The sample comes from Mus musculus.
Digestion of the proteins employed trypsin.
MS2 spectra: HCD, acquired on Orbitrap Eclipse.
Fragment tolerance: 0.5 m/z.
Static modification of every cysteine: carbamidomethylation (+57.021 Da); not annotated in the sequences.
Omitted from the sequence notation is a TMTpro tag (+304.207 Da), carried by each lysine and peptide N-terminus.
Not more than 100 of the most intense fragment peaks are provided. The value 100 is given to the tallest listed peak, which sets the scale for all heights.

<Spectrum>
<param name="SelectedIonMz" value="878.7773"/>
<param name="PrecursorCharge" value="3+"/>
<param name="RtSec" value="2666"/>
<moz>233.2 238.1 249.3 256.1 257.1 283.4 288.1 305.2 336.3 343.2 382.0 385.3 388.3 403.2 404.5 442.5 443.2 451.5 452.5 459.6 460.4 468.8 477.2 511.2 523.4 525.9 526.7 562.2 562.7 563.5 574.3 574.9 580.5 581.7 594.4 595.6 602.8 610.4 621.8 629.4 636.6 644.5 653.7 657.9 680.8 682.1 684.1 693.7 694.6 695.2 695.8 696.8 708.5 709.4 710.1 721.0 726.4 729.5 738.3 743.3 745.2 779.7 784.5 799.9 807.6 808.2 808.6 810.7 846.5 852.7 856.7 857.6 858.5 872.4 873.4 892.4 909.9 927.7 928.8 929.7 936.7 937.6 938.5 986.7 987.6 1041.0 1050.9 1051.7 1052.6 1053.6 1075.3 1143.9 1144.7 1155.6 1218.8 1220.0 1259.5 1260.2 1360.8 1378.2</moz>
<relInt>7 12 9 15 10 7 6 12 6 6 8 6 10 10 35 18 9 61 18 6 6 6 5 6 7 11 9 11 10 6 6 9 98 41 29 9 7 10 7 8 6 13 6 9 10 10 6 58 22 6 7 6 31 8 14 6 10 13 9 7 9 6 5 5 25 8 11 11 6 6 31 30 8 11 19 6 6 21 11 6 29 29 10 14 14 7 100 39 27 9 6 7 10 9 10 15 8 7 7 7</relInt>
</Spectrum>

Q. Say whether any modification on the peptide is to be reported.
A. Yes, modified as follows: oxidation on M1.

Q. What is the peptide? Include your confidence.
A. M(+15.99)AANVENPASADSEAYIEK
Assignment confidence: 99%
Not ruled out: none found

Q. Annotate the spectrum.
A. 451.5 [y1+], 580.5 [y2+], 693.7 [y3+], 856.7 [y4+], 927.7 [y5+], 1143.9 [y7+], 523.4 [b2+], 594.4 [b3+], 708.5 [b4+], 807.6 [b5+], 404.5 [b5++], 936.7 [b6+], 1050.9 [b7+], 1218.8 [b9+], 653.7 [b10++], 644.5 [b10-H2O++], 581.7 [y2+ iso1], 694.6 [y3+ iso1], 709.4 [b4+ iso1], 928.8 [y5+ iso1], 1051.7 [b7+ iso1]